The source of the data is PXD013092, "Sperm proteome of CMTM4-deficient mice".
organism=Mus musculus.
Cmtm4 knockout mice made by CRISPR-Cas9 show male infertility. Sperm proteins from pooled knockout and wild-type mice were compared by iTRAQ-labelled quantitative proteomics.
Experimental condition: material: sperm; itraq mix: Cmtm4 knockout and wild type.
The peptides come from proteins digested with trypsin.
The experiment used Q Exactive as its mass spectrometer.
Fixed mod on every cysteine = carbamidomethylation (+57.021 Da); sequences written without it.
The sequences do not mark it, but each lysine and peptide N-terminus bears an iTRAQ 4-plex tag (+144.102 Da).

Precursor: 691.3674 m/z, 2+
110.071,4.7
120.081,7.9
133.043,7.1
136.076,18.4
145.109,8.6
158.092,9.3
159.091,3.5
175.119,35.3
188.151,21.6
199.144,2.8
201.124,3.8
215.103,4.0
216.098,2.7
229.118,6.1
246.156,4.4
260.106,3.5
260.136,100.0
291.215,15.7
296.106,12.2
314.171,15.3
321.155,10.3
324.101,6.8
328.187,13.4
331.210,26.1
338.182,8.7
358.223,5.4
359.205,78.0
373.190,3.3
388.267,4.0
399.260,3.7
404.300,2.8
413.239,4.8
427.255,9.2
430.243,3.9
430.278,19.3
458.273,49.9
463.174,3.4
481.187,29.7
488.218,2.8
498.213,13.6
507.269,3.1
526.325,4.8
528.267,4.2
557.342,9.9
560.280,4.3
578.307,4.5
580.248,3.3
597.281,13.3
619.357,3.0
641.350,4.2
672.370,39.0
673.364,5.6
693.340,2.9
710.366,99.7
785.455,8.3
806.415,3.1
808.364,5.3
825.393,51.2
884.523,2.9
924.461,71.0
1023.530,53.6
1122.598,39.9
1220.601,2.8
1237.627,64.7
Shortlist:
#1 DVVVDLVCYR (99%)
Mods: only the fixed ones | Precursor mass error: +0.7 ppm | Share of listed intensity explained: 82%
Ions assigned: 175.119 (y1), 338.182 (y2), 498.213 (y3), 597.281 (y4), 710.366 (y5), 825.393 (y6), 924.461 (y7), 1023.530 (y8), 1122.598 (y9), 260.136 (b1), 359.205 (b2), 458.273 (b3), 557.342 (b4), 672.370 (b5), 785.455 (b6), 884.523 (b7), 158.092 (y1-NH3), 321.155 (y2-NH3), 481.187 (y3-NH3), 693.340 (y5-NH3), 808.364 (y6-NH3), 331.210 (a2), 430.278 (a3), 199.144 (internal-VV), 201.124 (internal-DL-CO), 215.103 (internal-VD), 229.118 (internal-DL), 260.106 (internal-VC), 296.106 (internal-CY-CO), 314.171 (internal-VVD), 324.101 (internal-CY), 328.187 (internal-VDL), 373.190 (internal-LVC), 413.239 (internal-VVVD), 427.255 (internal-VVDL), 488.218 (internal-DLVC), 133.043 (C(cam) immonium), 136.076 (Y immonium), 145.109 (cleaved tag)